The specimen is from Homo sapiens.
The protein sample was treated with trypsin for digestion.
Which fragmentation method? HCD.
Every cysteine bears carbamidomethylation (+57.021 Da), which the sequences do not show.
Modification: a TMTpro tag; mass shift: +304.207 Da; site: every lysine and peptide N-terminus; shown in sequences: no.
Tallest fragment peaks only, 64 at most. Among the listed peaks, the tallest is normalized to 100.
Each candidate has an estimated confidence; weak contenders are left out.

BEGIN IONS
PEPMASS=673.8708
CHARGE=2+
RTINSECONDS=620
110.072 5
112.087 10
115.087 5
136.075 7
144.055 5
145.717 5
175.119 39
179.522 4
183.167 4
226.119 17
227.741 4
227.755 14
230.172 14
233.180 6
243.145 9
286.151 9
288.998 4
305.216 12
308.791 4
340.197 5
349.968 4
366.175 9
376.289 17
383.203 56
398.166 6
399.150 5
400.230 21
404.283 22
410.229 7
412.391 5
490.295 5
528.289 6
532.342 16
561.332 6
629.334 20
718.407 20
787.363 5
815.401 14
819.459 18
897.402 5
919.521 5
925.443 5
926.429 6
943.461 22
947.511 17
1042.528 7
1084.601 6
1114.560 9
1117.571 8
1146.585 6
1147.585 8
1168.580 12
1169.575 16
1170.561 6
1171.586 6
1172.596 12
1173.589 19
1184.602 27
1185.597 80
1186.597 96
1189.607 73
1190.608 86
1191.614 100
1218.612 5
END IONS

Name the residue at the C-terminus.
The residue is arginine (R).

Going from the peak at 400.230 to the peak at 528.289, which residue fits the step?
The interval measures 128.059 and matches glutamine (Q), residue mass 128.059.

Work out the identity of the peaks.
112.087 = R-NH3 immonium; 175.119 = y1; 286.151 = y2-NH3; 305.216 = intact tag; 376.289 = a1; 383.203 = y3-NH3; 400.230 = y3; 404.283 = b1; 528.289 = y4; 532.342 = b2; 629.334 = y5; 718.407 = b4; 815.401 = y7; 819.459 = b5; 919.521 = a6; 925.443 = y8-H2O; 926.429 = y8-NH3; 943.461 = y8; 947.511 = b6

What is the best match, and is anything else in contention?
VQGETQPQR (confident)